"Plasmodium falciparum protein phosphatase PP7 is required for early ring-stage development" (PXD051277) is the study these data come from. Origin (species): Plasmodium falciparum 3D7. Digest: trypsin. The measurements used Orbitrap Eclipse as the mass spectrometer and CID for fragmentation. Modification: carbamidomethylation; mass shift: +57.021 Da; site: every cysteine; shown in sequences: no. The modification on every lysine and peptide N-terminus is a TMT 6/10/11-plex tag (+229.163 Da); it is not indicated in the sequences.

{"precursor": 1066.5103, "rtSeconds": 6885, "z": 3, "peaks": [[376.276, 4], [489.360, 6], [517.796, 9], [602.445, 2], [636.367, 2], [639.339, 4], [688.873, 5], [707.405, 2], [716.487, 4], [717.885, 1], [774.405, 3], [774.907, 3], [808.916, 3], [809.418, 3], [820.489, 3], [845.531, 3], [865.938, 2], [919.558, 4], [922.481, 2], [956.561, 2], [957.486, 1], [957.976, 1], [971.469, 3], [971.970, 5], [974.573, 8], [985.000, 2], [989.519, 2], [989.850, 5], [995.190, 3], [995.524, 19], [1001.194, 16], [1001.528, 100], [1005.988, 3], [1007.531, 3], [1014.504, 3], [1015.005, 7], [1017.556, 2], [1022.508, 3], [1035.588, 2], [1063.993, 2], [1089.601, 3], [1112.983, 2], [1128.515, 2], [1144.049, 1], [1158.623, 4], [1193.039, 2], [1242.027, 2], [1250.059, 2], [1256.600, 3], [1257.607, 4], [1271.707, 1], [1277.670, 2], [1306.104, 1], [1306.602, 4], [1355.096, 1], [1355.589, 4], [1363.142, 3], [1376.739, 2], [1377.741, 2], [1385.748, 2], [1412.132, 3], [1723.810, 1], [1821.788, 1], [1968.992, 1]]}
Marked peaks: {"y1": 376.28, "y2": 489.36, "b7^2+": 517.80, "y3": 602.45, "b3": 636.37, "b9^2+": 639.34, "b10^2+": 688.87, "b4": 707.41, "y4": 716.49, "b12^2+": 774.41, "b12^2+ iso1": 774.91, "b13-H3PO4^2+": 808.92, "b13-H3PO4^2+ iso1": 809.42, "b5": 820.49, "y5": 845.53, "b14-H3PO4^2+": 865.94, "b6": 919.56, "b15-H3PO4^2+": 922.48, "y6-H2O": 956.56, "b15^2+": 971.47, "b15^2+ iso1": 971.97, "y6": 974.57, "b16-H3PO4^2+": 1005.99, "b7-NH3": 1017.56, "y7": 1089.60, "y8-H3PO4": 1158.62, "y8": 1256.60, "y8 iso1": 1257.61, "y9-H3PO4": 1271.71, "b9": 1277.67, "b21-H3PO4^2+": 1306.10, "b21^2+": 1355.10, "b21^2+ iso1": 1355.59, "b10": 1376.74, "b10 iso1": 1377.74, "y10-H3PO4": 1385.75, "y13-H3PO4": 1723.81, "y13": 1821.79}
Proposed sequence: RSYALVDNEVGNS[Phospho]NIS[Phospho]DEENIIK
P(correct): 99%
PTMs: phosphorylation on S13 and phosphorylation on S16
Precursor error: -0.2 ppm
Matched intensity: 38%
Bonds covered: 16 of 22
Source protein: RNA-binding protein, putative (PF3D7_0605100, C6KSP9)
Protein positions: 7-29
Organism: Plasmodium falciparum
Order taken from the database: R1-Y3, N8-E9, G11-N12, S13-I15